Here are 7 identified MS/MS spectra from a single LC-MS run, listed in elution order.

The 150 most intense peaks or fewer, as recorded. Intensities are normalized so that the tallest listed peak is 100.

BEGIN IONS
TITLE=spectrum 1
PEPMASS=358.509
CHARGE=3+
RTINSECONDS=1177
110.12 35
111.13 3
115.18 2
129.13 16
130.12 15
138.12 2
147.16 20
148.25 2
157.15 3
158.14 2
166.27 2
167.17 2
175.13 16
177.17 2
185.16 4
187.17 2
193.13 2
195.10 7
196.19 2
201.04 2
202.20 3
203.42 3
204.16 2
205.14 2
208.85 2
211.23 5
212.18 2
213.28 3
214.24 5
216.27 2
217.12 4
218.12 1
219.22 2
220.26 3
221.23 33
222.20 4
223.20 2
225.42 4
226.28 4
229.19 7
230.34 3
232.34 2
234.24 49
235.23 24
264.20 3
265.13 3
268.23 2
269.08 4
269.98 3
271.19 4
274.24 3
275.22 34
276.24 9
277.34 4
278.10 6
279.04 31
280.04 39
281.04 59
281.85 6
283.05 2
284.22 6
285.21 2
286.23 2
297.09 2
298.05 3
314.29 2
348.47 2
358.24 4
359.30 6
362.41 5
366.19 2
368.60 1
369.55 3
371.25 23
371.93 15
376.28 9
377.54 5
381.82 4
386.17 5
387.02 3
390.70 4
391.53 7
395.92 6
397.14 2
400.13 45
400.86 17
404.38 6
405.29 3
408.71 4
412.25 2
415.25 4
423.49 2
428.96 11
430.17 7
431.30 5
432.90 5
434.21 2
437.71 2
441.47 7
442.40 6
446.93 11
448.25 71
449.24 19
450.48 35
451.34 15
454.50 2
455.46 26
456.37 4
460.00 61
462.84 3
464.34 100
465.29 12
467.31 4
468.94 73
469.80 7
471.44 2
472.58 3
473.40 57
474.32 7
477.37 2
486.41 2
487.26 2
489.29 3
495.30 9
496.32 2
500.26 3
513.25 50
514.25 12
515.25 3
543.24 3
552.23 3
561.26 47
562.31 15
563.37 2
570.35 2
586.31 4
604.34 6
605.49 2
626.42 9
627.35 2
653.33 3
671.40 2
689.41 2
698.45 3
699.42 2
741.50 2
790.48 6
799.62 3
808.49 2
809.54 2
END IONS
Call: HHTHIDGEK, probability 0.99
Fragment annotation: 110.12 imm(H), 129.13 y1-18, 147.16 y1, 275.22 b2, 281.04 y5^2, 371.25 b6^2, 376.28 b3, 400.13 y7^2 or b7^2, 448.25 y4, 449.24 y4 13C, 455.46 b8-18^2, 464.34 b8^2, 468.94 y8^2, 495.30 b4-18, 496.32 b4-18 13C, 513.25 b4, 514.25 b4 13C, 561.26 y5, 562.31 y5 13C, 626.42 b5, 627.35 b5 13C, 698.45 y6

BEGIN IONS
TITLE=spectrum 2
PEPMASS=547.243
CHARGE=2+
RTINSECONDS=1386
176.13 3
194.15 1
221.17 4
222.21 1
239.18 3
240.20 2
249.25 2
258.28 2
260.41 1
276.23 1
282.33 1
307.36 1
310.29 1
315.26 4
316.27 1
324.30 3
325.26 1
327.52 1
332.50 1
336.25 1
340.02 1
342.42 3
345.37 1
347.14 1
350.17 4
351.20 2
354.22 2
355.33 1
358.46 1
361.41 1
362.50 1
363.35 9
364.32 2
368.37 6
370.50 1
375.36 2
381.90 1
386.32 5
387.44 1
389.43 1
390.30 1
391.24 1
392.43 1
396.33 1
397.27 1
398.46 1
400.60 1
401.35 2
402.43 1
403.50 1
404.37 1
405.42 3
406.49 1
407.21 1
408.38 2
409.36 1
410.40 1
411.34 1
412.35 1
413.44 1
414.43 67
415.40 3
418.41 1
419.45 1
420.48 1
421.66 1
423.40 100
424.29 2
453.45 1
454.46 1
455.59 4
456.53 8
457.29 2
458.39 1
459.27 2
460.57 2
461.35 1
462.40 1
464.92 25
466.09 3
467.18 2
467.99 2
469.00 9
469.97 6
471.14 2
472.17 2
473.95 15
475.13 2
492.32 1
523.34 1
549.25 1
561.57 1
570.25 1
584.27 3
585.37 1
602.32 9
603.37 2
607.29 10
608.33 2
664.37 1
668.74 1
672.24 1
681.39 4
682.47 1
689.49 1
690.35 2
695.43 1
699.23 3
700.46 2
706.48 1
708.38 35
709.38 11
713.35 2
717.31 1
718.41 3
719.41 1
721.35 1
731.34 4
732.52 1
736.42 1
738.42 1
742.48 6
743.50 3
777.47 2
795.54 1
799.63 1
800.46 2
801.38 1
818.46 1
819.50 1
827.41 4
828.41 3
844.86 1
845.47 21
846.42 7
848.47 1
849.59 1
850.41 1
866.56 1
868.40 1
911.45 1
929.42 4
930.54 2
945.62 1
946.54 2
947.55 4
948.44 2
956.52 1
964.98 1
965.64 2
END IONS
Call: FTHTDESEK, probability 0.99
Fragment annotation: 221.17 a2, 249.25 b2, 363.35 y3, 364.32 y3 13C, 368.37 b3-18, 386.32 b3, 387.44 b3 13C, 414.43 y7-18^2, 423.40 y7^2, 464.92 y8-18^2, 473.95 y8^2, 584.27 b5-18, 585.37 b5-18 13C, 602.32 b5, 603.37 b5 13C, 607.29 y5, 608.33 y5 13C, 690.35 y6-18, 708.38 y6, 709.38 y6 13C, 713.35 b6-18, 731.34 b6, 732.52 b6 13C, 827.41 y7-18, 845.47 y7, 846.42 y7 13C, 947.55 b8, 948.44 b8 13C

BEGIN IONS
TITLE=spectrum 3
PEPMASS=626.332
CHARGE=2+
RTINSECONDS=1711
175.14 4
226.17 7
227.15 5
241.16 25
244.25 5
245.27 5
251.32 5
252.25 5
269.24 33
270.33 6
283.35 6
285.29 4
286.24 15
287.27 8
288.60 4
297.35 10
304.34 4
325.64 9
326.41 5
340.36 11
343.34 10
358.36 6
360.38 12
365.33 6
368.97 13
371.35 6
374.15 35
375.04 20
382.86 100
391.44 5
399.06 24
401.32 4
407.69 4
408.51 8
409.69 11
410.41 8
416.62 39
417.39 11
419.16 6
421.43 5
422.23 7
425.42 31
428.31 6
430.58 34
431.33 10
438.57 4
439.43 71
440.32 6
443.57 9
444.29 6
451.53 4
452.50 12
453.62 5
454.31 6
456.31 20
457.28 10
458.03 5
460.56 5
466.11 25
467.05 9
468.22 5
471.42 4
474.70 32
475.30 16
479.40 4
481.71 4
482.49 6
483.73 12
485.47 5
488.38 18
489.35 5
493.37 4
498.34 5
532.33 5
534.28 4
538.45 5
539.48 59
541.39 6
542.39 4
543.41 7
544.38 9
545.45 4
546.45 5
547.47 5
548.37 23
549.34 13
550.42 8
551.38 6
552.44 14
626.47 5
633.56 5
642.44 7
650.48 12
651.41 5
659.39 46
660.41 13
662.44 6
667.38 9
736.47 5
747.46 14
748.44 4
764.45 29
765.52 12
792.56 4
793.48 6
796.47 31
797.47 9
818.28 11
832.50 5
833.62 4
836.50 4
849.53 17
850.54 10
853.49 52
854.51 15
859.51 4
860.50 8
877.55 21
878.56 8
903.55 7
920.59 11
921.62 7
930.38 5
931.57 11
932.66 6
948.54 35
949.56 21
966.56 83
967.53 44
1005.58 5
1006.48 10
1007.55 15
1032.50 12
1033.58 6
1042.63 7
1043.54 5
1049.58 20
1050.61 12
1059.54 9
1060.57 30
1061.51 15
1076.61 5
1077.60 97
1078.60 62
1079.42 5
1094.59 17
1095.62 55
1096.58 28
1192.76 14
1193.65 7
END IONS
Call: REIGHGNLAER, probability 0.99
Fragment annotation: 175.14 y1, 269.24 b2-17, 286.24 b2, 304.34 y2, 371.35 a3, 382.86 b7^2, 428.31 a4, 439.43 b8^2 or b4-17, 456.31 b4, 488.38 y4, 489.35 y4 13C, 539.48 b10^2 or y10-18^2, 548.37 y10^2, 650.48 b6, 651.41 b6 13C, 659.39 y6, 660.41 y6 13C, 736.47 a7, 747.46 b7-17, 748.44 b7-17 13C, 764.45 b7, 765.52 b7 13C, 796.47 y7, 797.47 y7 13C, 849.53 a8, 853.49 y8, 854.51 y8 13C, 859.51 b8-18, 860.50 b8-17, 877.55 b8, 878.56 b8 13C, 920.59 a9, 931.57 b9-17, 932.66 b9-17 13C, 948.54 b9, 966.56 y9, 967.53 y9 13C, 1049.58 a10, 1059.54 b10-18, 1060.57 b10-17, 1061.51 b10-17 13C, 1077.60 b10, 1078.60 b10 13C, 1095.62 y10, 1096.58 y10 13C

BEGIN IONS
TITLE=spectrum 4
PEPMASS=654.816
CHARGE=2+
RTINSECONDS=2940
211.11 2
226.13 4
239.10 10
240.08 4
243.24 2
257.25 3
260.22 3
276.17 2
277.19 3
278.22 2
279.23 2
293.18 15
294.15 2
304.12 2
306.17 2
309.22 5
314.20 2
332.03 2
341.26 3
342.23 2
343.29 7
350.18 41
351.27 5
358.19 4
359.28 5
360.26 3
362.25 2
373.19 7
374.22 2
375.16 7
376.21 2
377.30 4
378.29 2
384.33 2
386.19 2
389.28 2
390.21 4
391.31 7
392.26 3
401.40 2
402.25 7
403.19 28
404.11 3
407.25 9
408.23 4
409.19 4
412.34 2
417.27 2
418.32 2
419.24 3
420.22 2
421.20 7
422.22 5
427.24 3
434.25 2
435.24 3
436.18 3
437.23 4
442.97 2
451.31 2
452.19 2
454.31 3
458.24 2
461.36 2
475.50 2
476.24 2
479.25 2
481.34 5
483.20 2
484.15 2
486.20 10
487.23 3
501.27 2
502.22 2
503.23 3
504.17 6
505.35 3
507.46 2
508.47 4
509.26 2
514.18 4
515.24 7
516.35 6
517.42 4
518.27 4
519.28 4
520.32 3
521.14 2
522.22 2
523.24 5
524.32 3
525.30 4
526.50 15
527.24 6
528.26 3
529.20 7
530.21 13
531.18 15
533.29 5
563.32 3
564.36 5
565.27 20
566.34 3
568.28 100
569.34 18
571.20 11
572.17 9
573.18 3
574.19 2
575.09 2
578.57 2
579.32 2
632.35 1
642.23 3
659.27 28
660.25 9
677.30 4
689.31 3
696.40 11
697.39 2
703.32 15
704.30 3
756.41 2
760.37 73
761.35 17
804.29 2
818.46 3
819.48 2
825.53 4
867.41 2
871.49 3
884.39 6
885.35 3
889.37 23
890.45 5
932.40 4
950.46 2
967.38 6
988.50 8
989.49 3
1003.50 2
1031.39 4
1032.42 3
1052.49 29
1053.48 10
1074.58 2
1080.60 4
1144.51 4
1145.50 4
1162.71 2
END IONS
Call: QQYEGAPQM[Oxidation]LK, probability 0.99
Fragment annotation: 239.10 b2-18, 260.22 y2, 390.21 y3-17, 402.25 b3-18, 403.19 b3-17, 404.11 b3-17 13C, 407.25 y3, 531.18 b4-18, 659.27 b6-18, 677.30 b6, 703.32 y6, 704.30 y6 13C, 760.37 y7, 761.35 y7 13C, 884.39 b8-18, 889.37 y8, 890.45 y8 13C, 1031.39 b9-18, 1052.49 y9, 1053.48 y9 13C, 1144.51 b10-18

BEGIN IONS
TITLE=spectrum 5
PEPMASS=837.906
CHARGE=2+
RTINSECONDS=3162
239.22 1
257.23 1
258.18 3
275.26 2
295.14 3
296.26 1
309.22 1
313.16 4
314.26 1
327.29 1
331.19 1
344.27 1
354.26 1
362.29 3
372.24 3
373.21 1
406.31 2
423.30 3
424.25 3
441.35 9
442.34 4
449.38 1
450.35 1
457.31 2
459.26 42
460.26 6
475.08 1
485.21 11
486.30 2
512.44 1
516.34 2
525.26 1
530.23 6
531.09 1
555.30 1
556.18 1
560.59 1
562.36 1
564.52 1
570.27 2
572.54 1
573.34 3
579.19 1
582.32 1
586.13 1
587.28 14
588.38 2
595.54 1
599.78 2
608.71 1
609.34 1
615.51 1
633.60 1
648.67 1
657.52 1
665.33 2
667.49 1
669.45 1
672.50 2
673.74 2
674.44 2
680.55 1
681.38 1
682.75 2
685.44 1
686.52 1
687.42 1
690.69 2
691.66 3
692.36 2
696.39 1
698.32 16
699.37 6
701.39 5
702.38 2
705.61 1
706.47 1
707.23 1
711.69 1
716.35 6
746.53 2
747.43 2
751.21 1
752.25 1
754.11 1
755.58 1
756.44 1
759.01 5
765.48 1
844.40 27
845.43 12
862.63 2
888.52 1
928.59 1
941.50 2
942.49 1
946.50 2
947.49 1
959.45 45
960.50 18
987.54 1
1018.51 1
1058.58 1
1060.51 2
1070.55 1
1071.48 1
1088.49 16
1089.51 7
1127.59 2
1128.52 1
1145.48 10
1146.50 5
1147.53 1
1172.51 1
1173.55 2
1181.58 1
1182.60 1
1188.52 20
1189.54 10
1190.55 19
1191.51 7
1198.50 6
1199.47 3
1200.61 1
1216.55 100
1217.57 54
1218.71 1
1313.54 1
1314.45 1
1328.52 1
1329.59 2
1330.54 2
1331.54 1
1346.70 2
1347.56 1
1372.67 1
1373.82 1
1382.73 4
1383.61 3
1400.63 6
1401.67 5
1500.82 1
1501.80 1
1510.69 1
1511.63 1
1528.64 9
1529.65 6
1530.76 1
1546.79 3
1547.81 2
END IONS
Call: GTAVRPFDDEGAPSQK, probability 0.99
Fragment annotation: 258.18 y2-17, 362.29 y3, 441.35 y4-18, 459.26 y4, 460.26 y4 13C, 485.21 b5, 486.30 b5 13C, 530.23 y5, 531.09 y5 13C, 573.34 b11^2, 587.28 y6, 588.38 y6 13C, 673.74 y12^2, 698.32 y7-18, 701.39 a7, 716.35 y7, 759.01 y14^2, 844.40 b8, 845.43 b8 13C, 941.50 b9-18, 942.49 b9-18 13C, 959.45 b9, 960.50 b9 13C, 1088.49 b10, 1089.51 b10 13C, 1145.48 b11, 1146.50 b11 13C, 1188.52 a12, 1190.55 y11, 1191.51 y11 13C, 1198.50 b12-18, 1216.55 b12, 1217.57 b12 13C, 1329.59 y12-17, 1330.54 y12-17 13C, 1382.73 b14-18, 1400.63 b14, 1401.67 b14 13C, 1528.64 b15, 1529.65 b15 13C

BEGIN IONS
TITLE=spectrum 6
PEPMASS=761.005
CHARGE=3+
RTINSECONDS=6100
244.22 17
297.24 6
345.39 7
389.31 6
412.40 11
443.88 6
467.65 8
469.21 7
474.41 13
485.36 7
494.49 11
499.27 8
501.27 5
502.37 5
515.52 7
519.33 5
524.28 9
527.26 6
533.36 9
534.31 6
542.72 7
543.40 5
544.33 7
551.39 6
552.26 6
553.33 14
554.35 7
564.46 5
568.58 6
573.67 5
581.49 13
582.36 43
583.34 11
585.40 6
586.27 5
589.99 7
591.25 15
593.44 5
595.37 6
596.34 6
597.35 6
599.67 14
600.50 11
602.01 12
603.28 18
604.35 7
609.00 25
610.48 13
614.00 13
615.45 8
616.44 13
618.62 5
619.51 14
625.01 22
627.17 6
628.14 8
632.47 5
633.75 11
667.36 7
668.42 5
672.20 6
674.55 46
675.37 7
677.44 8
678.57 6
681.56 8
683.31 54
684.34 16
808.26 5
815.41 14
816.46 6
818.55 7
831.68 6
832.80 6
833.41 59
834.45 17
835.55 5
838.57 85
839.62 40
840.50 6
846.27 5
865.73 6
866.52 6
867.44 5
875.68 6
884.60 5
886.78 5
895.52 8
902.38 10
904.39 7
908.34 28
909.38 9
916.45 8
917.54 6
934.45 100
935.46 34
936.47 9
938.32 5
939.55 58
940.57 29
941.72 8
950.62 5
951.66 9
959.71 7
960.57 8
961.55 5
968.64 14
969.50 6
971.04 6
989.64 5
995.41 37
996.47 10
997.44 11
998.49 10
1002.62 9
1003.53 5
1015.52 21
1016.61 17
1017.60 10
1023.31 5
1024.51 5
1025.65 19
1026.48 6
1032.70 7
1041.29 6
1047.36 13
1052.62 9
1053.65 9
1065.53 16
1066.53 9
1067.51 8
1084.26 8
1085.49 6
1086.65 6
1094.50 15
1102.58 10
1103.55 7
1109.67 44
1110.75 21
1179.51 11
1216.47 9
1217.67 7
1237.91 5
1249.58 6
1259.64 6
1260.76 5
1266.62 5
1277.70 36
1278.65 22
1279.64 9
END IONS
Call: SLNEHFSSISNMTDDEEIGR, probability 0.99
Fragment annotation: 345.39 y3, 474.41 y4, 533.36 y9^2, 581.49 b5 or y10-18^2, 603.28 y5, 604.35 y5 13C, 609.00 b11^2, 633.75 y11^2, 674.55 b12^2, 815.41 b7, 833.41 y7, 834.45 y7 13C, 902.38 b8, 916.45 y8-18, 934.45 y8, 935.46 y8 13C, 997.44 b9-18, 1015.52 b9, 1025.65 b18^2, 1065.53 y9, 1066.53 y9 13C, 1102.58 b10, 1103.55 b10 13C, 1179.51 y10, 1216.47 b11, 1217.67 b11 13C, 1266.62 y11

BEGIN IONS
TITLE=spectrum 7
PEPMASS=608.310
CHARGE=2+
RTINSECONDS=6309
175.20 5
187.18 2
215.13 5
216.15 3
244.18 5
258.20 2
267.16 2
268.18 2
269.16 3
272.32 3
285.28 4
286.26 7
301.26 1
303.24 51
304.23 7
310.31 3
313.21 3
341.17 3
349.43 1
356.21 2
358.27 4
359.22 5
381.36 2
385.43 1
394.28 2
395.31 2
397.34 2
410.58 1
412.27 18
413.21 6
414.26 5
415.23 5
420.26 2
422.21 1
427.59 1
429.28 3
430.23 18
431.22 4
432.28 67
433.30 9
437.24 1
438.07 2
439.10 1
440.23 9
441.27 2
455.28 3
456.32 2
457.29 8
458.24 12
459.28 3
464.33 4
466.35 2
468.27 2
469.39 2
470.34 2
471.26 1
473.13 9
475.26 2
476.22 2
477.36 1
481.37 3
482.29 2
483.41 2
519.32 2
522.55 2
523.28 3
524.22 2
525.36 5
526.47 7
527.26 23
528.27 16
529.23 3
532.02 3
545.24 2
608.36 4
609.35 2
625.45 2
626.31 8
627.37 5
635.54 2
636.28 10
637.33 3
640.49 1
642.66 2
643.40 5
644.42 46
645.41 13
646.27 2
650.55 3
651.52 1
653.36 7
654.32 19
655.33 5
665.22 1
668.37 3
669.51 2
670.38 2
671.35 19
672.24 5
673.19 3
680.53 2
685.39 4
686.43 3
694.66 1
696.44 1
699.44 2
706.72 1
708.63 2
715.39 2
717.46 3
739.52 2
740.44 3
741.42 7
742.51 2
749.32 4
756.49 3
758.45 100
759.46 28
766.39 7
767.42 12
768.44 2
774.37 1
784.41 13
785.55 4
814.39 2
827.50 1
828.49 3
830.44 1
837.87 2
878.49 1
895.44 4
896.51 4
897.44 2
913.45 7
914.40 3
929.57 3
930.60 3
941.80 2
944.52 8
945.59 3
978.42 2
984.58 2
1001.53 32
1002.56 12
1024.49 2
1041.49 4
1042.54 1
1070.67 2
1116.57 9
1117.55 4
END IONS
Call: VDGWNVLEQR, probability 0.99
Fragment annotation: 175.20 y1, 215.13 b2, 244.18 a3, 303.24 y2, 415.23 y3-17, 430.23 a4, 432.28 y3, 433.30 y3 13C, 440.23 b4-18, 441.27 b4-18 13C, 458.24 b4, 459.28 b4 13C, 527.26 y4-18, 545.24 y4, 626.31 y5-18, 644.42 y5, 645.41 y5 13C, 653.36 b6-18, 654.32 b6-17, 655.33 b6-17 13C, 671.35 b6, 672.24 b6 13C, 740.44 y6-18, 741.42 y6-17, 742.51 y6-17 13C, 758.45 y6, 759.46 y6 13C, 766.39 b7-18, 767.42 b7-17, 768.44 b7-17 13C, 784.41 b7, 785.55 b7 13C, 895.44 b8-18, 896.51 b8-17, 897.44 b8-17 13C, 913.45 b8, 914.40 b8 13C, 944.52 y7, 945.59 y7 13C, 1001.53 y8, 1002.56 y8 13C, 1041.49 b9, 1042.54 b9 13C, 1116.57 y9, 1117.55 y9 13C

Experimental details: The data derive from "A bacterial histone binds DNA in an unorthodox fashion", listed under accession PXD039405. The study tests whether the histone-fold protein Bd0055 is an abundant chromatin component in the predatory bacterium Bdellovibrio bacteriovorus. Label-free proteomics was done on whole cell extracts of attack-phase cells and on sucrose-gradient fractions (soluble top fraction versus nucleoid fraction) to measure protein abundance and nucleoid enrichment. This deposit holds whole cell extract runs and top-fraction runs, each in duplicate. Recorded for this sample: organism: Bdellovibrio bacteriovorus; material: cells; extract: sucrose gradient top fraction (soluble cytosolic proteins); method: LTQ Orbitrap Velos, CID, 120 min stepped gradient. Protease used: trypsin. Tandem mass spectra were obtained by CID. Fragment masses are of low resolution, good to about 0.5 m/z.